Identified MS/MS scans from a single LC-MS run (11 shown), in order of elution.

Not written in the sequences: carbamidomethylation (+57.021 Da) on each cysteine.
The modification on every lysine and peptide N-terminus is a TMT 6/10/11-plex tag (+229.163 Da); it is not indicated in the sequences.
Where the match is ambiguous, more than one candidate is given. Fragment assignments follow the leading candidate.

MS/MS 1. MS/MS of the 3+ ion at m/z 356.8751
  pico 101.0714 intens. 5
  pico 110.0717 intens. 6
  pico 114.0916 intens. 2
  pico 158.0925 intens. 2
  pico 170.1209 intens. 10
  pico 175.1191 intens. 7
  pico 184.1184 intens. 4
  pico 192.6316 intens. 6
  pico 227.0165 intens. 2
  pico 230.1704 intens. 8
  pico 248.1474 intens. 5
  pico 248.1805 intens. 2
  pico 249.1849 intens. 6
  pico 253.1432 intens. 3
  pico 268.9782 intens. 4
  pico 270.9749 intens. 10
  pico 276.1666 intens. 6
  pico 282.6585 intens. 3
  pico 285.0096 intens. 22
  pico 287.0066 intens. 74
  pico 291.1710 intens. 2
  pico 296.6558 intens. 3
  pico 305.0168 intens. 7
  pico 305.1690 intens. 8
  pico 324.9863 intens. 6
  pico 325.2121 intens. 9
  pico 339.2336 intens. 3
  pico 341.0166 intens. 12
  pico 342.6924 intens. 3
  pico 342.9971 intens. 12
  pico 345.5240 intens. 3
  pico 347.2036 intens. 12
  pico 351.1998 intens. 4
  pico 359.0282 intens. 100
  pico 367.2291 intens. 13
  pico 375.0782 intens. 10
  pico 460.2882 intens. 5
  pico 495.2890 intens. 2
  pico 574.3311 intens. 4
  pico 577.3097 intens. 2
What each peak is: 175.12 -> y1, 276.17 -> y2, 347.20 -> y3, 460.29 -> y4, 574.33 -> y5, 367.23 -> b1, 184.12 -> b1++, 495.29 -> b2, 248.15 -> b2++, 305.17 -> b3++, 158.09 -> y1-NH3, 342.69 -> y6-H2O++, 296.66 -> b3-NH3++, 339.23 -> a1, 351.20 -> p-NH3+++, 101.07 -> immonium Q, 110.07 -> immonium H, 230.17 -> tag ion
Hits: {"HQNLATR": 0.99}
Mods: only the fixed ones
Monoisotopic mass: 1067.6039 Da
Precursor mass error: -0.4 ppm
Backbone bonds with an ion: 6 of 6
Protein: Cobyrinate a,c-diamide synthase (cbiA, A0ABX6NJ58)
Position in protein: 167-173
Species: Oceanidesulfovibrio marinus

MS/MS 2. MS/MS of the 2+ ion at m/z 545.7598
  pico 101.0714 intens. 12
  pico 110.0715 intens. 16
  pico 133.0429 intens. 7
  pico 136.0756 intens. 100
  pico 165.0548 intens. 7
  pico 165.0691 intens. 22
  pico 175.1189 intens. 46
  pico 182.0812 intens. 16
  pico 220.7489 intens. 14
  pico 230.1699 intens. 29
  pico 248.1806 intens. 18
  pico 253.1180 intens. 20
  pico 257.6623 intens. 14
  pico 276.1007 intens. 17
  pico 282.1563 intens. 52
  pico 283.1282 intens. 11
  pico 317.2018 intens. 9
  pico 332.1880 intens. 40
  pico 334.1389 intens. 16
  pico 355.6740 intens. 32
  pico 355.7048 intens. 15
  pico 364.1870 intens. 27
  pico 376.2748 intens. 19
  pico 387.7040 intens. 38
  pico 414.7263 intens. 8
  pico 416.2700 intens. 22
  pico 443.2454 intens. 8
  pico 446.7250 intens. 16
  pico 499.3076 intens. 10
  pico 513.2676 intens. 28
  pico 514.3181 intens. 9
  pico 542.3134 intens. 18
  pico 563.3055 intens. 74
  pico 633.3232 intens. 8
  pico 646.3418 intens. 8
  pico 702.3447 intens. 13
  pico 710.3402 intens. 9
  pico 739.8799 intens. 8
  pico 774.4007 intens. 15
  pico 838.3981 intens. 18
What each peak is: 253.12 -> y2, 317.20 -> b1, 416.27 -> b2, 563.31 -> b3, 710.34 -> b4, 838.40 -> b5, 499.31 -> b3-CH4SO, 646.34 -> b4-CH4SO, 774.40 -> b5-CH4SO, 101.07 -> immonium Q, 136.08 -> immonium Y, 230.17 -> tag ion
Hits: {"SVM(ox)M(ox)QYA": 0.99}
Mods: oxidation on M3 and oxidation on M4
Monoisotopic mass: 1089.5038 Da
Precursor mass error: +1.2 ppm
Backbone bonds with an ion: 5 of 6

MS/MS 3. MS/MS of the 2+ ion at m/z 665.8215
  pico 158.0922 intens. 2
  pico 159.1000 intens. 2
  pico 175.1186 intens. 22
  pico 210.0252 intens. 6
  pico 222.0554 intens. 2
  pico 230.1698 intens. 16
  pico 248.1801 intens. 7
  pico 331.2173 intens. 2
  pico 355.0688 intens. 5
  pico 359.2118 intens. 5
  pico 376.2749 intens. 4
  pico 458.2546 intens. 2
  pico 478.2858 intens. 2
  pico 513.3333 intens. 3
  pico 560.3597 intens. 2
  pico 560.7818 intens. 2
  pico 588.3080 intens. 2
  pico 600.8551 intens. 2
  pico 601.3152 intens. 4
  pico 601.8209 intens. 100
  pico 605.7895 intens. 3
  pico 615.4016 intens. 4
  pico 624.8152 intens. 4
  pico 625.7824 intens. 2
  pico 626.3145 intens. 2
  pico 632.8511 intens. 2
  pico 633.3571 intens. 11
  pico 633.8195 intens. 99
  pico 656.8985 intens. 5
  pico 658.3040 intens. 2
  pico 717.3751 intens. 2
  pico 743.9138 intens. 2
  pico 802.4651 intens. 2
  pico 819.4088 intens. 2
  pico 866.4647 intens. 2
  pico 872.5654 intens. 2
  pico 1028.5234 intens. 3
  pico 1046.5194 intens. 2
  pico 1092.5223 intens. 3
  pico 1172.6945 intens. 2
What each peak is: 175.12 -> y1, 359.21 -> b1, 158.09 -> y1-NH3, 717.38 -> b4-CH4SO, 1092.52 -> b7-CH4SO, 331.22 -> a1, 478.29 -> a2, 633.82 -> p-CH4SO++, 230.17 -> tag ion
Hits: {"EFQM(ox)IM(ox)DR": 0.90}
Mods: oxidation on M4 and oxidation on M6
Monoisotopic mass: 1329.6260 Da
Precursor mass error: +1.8 ppm
Backbone bonds with an ion: 2 of 7
Protein: Adenosylhomocysteinase (ahcY, A0A6P1ZNC1)
Position in protein: 170-177
Species: Oceanidesulfovibrio marinus

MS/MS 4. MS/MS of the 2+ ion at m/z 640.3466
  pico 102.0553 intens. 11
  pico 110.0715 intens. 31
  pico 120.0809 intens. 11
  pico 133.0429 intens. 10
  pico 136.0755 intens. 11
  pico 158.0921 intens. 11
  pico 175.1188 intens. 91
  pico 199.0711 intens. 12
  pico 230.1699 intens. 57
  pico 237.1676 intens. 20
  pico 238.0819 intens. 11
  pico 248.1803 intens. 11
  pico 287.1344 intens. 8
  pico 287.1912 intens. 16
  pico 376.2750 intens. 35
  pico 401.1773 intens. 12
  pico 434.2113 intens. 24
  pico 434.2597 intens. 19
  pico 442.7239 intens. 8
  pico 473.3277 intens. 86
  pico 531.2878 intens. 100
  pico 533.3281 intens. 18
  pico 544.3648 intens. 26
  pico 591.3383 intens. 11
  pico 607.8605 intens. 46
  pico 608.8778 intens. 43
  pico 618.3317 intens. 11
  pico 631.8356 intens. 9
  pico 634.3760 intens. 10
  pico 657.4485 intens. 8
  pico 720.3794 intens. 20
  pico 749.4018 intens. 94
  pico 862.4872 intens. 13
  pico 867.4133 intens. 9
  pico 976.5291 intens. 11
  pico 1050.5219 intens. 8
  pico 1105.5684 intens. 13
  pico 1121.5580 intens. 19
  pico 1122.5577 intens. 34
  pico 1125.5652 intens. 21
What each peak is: 175.12 -> y1, 531.29 -> y4, 287.19 -> b1, 434.26 -> b2, 533.33 -> b3, 634.38 -> b4, 749.40 -> b5, 862.49 -> b6, 976.53 -> b7, 1105.57 -> b8, 158.09 -> y1-NH3, 287.13 -> y2-NH3, 401.18 -> y3-NH3, 631.84 -> p-NH3++, 102.06 -> immonium E, 120.08 -> immonium F, 230.17 -> tag ion
Hits: {"GFVTDINER": 0.99}
Mods: only the fixed ones
Monoisotopic mass: 1278.6771 Da
Precursor mass error: +1.2 ppm
Backbone bonds with an ion: 8 of 8
Protein: histidine kinase (DQK91_14225, A0A6P1ZHX9)
Position in protein: 263-271
Species: Oceanidesulfovibrio marinus

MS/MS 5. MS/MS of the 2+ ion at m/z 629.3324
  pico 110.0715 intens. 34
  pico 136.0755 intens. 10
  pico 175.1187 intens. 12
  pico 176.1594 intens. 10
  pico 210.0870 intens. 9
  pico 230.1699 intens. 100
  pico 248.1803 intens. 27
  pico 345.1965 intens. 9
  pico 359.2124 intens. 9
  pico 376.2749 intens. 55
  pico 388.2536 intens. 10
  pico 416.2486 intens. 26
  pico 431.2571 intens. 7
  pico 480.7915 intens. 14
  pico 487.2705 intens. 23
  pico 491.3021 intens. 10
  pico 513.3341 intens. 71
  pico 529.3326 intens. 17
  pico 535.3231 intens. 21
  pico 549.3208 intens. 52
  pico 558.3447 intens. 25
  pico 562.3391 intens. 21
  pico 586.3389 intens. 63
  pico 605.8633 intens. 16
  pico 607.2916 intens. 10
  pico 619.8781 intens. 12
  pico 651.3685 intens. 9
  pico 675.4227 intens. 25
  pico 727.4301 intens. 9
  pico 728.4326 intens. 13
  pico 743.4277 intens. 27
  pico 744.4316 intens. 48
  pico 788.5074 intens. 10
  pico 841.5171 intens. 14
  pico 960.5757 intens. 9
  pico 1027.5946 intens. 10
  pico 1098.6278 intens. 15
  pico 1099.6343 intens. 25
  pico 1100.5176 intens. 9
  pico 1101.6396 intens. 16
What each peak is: 376.27 -> y1, 651.37 -> y4, 345.20 -> b1, 607.29 -> b3, 230.17 -> tag ion
Hits: {"DFDMSGK": 0.90}
Mods: only the fixed ones
Monoisotopic mass: 1256.6477 Da
Precursor mass error: +2.0 ppm
Backbone bonds with an ion: 3 of 6
Protein: inorganic diphosphatase (DQK91_20870, A0A6M4XCM7)
Position in protein: 204-210
Species: Oceanidesulfovibrio marinus

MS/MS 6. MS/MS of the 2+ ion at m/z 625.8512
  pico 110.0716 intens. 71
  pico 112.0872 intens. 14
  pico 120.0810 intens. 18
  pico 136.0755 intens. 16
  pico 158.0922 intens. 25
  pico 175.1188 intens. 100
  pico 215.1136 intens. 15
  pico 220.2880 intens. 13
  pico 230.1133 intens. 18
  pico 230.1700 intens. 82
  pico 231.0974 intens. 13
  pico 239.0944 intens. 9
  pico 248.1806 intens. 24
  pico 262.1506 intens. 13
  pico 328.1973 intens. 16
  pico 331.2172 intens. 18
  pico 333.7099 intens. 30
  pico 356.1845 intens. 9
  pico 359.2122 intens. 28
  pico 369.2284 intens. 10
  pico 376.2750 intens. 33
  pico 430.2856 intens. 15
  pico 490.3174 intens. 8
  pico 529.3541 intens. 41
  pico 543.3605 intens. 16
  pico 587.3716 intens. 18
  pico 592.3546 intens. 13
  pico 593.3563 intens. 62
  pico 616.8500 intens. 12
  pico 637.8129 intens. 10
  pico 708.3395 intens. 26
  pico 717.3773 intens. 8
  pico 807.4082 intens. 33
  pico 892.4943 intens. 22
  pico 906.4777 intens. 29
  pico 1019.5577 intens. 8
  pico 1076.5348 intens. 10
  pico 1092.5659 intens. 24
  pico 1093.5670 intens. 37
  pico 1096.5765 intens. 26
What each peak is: 175.12 -> y1, 543.36 -> y5, 892.49 -> y8, 359.21 -> b1, 708.34 -> b4, 807.41 -> b5, 906.48 -> b6, 1019.56 -> b7, 158.09 -> y1-NH3, 215.11 -> y2-NH3, 328.20 -> y3-NH3, 331.22 -> a1, 616.85 -> p-H2O++, 112.09 -> immonium R-NH3, 136.08 -> immonium Y, 230.17 -> tag ion
Hits: {"EGYEVVLGR": 0.99}
Mods: only the fixed ones
Monoisotopic mass: 1249.6869 Da
Precursor mass error: +0.7 ppm
Backbone bonds with an ion: 6 of 8

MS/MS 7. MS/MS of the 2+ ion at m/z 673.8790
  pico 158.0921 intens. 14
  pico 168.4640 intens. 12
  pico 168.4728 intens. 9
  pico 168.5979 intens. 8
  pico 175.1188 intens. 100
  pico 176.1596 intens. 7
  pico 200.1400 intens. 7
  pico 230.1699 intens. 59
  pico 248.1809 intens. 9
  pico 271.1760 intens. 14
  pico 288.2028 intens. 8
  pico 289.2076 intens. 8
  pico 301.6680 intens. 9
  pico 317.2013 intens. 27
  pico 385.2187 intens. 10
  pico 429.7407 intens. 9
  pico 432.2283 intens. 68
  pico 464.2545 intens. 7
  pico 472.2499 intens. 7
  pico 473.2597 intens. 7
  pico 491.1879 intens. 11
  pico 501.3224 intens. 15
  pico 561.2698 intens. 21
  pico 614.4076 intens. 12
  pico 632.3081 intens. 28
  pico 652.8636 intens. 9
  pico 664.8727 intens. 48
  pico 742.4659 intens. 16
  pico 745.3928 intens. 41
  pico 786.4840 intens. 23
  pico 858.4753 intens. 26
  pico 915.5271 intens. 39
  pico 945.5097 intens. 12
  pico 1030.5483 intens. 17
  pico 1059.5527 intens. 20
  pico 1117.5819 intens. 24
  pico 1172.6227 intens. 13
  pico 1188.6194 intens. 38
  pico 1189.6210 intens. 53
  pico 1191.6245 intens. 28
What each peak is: 175.12 -> y1, 288.20 -> y2, 786.48 -> y7, 915.53 -> y8, 1030.55 -> y9, 317.20 -> b1, 432.23 -> b2, 561.27 -> b3, 632.31 -> b4, 745.39 -> b5, 858.48 -> b6, 945.51 -> b7, 1059.55 -> b8, 1172.62 -> b9, 158.09 -> y1-NH3, 271.18 -> y2-NH3, 385.22 -> y3-NH3, 472.25 -> y4-NH3, 289.21 -> a1, 664.87 -> p-H2O++, 230.17 -> tag ion
Hits: {"SDEALLSNIR": 0.99}
Mods: only the fixed ones
Monoisotopic mass: 1345.7404 Da
Precursor mass error: +2.2 ppm
Backbone bonds with an ion: 9 of 9
Protein: DNA 3'-5' helicase (DQK91_10835, A0A6P1ZFX8)
Position in protein: 208-217
Species: Oceanidesulfovibrio marinus

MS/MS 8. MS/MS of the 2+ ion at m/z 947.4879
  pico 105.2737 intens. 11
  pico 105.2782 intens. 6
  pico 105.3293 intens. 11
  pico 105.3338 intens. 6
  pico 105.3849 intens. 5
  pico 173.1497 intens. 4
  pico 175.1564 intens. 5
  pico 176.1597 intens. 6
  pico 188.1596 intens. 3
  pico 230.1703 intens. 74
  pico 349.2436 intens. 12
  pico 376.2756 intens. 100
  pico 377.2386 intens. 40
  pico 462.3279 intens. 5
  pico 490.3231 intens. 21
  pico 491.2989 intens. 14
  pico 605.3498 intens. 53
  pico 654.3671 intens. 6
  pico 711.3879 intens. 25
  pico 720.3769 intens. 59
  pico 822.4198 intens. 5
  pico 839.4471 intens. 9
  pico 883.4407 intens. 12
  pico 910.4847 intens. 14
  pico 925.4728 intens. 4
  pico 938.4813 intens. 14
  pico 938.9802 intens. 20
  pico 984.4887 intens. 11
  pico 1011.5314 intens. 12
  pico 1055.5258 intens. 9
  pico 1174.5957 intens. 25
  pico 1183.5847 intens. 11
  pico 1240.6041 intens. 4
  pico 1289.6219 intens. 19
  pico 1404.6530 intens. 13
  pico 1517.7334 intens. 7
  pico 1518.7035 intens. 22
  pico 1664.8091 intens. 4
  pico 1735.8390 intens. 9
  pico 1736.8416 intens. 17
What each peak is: 376.28 -> y1, 491.30 -> y2, 654.37 -> y3, 711.39 -> y4, 839.45 -> y5, 910.48 -> y6, 1011.53 -> y7, 1174.60 -> y8, 1289.62 -> y9, 1404.65 -> y10, 1517.73 -> y11, 377.24 -> b1, 490.32 -> b2, 605.35 -> b3, 720.38 -> b4, 883.44 -> b5, 984.49 -> b6, 1055.53 -> b7, 1183.58 -> b8, 1240.60 -> b9, 1518.70 -> b11, 822.42 -> y5-NH3, 349.24 -> a1, 462.33 -> a2, 938.48 -> p-H2O++, 938.98 -> p-NH3++, 230.17 -> tag ion
Hits: {"FIDDYTAQGYDK": 0.99}
Mods: only the fixed ones
Monoisotopic mass: 1892.9562 Da
Precursor mass error: +2.7 ppm
Backbone bonds with an ion: 11 of 11
Protein: ABC transporter substrate-binding protein (E8L03_15205, A0ABX6NKN9)
Position in protein: 299-310
Species: Oceanidesulfovibrio marinus

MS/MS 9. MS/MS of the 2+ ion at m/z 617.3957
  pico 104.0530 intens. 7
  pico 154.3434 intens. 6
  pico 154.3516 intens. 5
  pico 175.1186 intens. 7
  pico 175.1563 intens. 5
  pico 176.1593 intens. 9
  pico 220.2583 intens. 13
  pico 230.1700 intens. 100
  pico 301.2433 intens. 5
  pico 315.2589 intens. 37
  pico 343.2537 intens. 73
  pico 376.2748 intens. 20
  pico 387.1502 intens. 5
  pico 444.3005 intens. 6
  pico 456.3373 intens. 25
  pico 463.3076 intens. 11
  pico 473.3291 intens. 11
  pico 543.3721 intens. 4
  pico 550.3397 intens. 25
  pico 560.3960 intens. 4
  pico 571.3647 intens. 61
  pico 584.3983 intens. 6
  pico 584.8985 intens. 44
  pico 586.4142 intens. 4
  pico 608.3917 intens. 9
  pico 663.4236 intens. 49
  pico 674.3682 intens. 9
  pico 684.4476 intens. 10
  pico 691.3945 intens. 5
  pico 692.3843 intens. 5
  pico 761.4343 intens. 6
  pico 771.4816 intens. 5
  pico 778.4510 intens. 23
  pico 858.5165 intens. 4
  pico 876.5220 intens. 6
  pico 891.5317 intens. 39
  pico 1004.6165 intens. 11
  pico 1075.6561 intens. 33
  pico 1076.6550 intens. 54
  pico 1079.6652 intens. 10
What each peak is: 376.27 -> y1, 463.31 -> y2, 550.34 -> y3, 663.42 -> y4, 778.45 -> y5, 891.53 -> y6, 343.25 -> b1, 456.34 -> b2, 571.36 -> b3, 684.45 -> b4, 771.48 -> b5, 858.52 -> b6, 315.26 -> a1, 543.37 -> a3, 608.39 -> p-H2O++, 230.17 -> tag ion
Hits: {"IIDISSK": 0.99}
Mods: only the fixed ones
Monoisotopic mass: 1232.7746 Da
Precursor mass error: +1.8 ppm
Backbone bonds with an ion: 6 of 6

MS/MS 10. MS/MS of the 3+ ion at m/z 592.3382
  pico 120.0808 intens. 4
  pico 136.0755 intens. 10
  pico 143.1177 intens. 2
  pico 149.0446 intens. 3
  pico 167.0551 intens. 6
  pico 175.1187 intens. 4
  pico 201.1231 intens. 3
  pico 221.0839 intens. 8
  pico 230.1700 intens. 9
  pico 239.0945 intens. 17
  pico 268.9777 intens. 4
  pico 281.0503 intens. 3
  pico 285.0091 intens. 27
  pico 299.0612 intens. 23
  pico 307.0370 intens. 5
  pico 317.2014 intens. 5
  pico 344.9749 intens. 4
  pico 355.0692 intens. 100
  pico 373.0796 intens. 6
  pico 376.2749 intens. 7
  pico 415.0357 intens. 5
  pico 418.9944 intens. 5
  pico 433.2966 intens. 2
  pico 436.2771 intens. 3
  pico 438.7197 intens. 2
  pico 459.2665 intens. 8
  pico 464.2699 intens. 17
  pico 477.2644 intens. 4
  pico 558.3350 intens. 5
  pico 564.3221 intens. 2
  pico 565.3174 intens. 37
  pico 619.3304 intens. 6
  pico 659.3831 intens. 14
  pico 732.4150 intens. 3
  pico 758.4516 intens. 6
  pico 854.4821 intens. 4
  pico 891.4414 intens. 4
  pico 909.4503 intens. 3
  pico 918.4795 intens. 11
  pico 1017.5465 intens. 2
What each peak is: 175.12 -> y1, 459.27 -> y4, 558.34 -> y5, 659.38 -> y6, 758.45 -> y7, 619.33 -> b3, 732.42 -> b4, 918.48 -> b6, 1017.55 -> b7, 854.48 -> b6-CH4SO, 230.17 -> tag ion
Hits: {"M(ox)LELADVVTVANVR": 0.99}
Mods: oxidation on M1
Monoisotopic mass: 1773.9862 Da
Precursor mass error: +3.7 ppm
Backbone bonds with an ion: 8 of 13
Protein: Glycosyltransferase family 1 protein (DQK91_05445, A0A6P1ZP45)
Position in protein: 115-128
Species: Oceanidesulfovibrio marinus

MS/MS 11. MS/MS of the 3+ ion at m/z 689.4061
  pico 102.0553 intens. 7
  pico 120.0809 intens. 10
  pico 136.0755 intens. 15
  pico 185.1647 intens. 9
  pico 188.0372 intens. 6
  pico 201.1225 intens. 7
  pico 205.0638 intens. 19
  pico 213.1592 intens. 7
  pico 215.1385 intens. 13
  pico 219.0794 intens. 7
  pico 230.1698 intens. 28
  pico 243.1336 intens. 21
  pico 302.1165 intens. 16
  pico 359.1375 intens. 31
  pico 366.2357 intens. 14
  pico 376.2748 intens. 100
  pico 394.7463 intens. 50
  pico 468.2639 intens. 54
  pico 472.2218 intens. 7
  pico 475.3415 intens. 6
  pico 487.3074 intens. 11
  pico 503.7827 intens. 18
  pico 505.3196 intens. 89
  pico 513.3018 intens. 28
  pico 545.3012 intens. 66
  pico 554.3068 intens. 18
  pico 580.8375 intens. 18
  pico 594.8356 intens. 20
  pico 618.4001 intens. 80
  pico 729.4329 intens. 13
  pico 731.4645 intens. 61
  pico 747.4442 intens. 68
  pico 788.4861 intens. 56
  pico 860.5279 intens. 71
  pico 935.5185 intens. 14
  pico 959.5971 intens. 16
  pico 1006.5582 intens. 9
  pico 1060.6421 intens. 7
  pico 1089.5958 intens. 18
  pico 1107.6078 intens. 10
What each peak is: 376.27 -> y1, 505.32 -> y2, 618.40 -> y3, 747.44 -> y4, 860.53 -> y5, 959.60 -> y6, 1060.64 -> y7, 731.46 -> b5, 788.49 -> b6, 935.52 -> b7, 1006.56 -> b8, 1107.61 -> b9, 487.31 -> y2-H2O, 729.43 -> y4-H2O, 1089.60 -> b9-H2O, 185.16 -> int VI-CO, 201.12 -> int TV, 205.06 -> int GM(ox), 213.16 -> int VI, 215.14 -> int IE-CO, 219.08 -> int M(ox)A, 243.13 -> int IE, 102.06 -> immonium E, 120.08 -> immonium F, 230.17 -> tag ion
Hits: {"GAFLLGM(ox)ATVIELEK": 0.99}
Mods: oxidation on M7
Monoisotopic mass: 2065.1899 Da
Precursor mass error: +3.2 ppm
Backbone bonds with an ion: 10 of 14
Protein: Uncharacterized protein (DQK91_06495, A0A6P1ZLJ5)
Position in protein: 47-61
Species: Oceanidesulfovibrio marinus

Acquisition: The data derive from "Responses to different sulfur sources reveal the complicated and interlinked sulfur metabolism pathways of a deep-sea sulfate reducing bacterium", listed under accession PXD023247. The origin of the sample is Oceanidesulfovibrio marinus. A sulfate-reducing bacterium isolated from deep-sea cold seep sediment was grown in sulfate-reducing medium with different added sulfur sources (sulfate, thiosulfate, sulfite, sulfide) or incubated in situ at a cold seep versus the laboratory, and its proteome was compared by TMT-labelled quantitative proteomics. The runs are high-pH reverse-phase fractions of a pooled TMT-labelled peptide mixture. Proteins were subjected to digestion with trypsin. MS instrument: Q Exactive Plus | fragmentation: HCD.